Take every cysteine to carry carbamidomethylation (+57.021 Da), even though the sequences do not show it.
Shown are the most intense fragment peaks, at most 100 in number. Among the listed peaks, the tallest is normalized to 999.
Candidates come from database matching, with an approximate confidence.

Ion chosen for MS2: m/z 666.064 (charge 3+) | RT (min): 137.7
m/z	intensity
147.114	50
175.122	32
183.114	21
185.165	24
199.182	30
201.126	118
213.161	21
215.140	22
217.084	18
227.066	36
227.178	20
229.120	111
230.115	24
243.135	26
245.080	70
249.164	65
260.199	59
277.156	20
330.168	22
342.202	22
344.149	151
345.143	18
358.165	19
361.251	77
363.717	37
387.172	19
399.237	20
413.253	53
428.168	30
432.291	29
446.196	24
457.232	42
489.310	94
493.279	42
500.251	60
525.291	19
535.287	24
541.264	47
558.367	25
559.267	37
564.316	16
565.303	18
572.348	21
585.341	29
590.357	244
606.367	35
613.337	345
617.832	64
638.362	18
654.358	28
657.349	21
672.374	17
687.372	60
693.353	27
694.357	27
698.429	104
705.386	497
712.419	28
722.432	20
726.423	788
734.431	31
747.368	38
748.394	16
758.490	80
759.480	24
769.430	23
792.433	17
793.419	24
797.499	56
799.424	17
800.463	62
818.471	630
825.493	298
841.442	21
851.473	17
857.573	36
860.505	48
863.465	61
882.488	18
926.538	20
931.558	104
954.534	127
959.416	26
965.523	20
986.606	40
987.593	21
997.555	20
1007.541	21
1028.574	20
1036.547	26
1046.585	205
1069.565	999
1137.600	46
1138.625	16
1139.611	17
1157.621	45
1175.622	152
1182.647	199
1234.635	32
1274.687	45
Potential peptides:
1) LYPPLANIQEVSINIAIK	90%
Modifications: none
Chemical formula: C93H154N22O26
Bond coverage: 8 of 17
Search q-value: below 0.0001
Protein: NAD-dependent malic enzyme, mitochondrial (ME2, P23368)
Taxon: Homo sapiens
Observed mass: 1995.170 Da
Peak assignments:
* 147.114 = y1
* 249.164 = a2
* 260.199 = y2
* 277.156 = b2
* 558.367 = y5
* 758.490 = y7
* 769.430 = b7
* 860.505 = y16++
* 986.606 = y9
* 1139.611 = b10

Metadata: Sampled organism(s): Homo sapiens. Sample conditions: strain: HK-2; material: cells; treatment: sodium oxalate. Enzymatic digestion was performed using trypsin. Recorded with HCD fragmentation (instrument: Q Exactive).